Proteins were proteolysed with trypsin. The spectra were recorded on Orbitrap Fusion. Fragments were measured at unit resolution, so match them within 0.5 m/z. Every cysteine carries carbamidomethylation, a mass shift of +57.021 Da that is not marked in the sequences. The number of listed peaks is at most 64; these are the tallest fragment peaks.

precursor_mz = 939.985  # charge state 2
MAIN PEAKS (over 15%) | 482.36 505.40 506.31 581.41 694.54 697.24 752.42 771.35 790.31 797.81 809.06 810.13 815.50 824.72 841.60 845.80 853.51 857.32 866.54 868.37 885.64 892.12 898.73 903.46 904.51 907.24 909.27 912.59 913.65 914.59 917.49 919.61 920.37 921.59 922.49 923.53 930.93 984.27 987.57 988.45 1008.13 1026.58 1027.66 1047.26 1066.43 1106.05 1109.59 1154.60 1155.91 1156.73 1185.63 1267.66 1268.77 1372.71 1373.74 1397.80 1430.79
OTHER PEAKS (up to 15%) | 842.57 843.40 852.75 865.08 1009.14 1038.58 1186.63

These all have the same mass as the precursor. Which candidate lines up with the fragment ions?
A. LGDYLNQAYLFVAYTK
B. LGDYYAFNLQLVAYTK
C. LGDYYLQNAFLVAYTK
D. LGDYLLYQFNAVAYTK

LGDYYLQNAFLVAYTK, option C. The b and y ions that match come to 7 for A, 8 for B, 14 for C and 6 for D.

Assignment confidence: 99%
Peaks accounted for: y4 482.36, y5 581.41, y6 694.54, y13++ 797.81, y7 841.60, y7 isotope 842.57, b7 853.51, y8 912.59, parent-H2O++ 930.93, y9 1026.58, y9 isotope 1027.66, b9 1038.58, y10 1154.60, b10 1185.63, b10 isotope 1186.63, y11 1267.66, y11 isotope 1268.77, b12 1397.80, y12 1430.79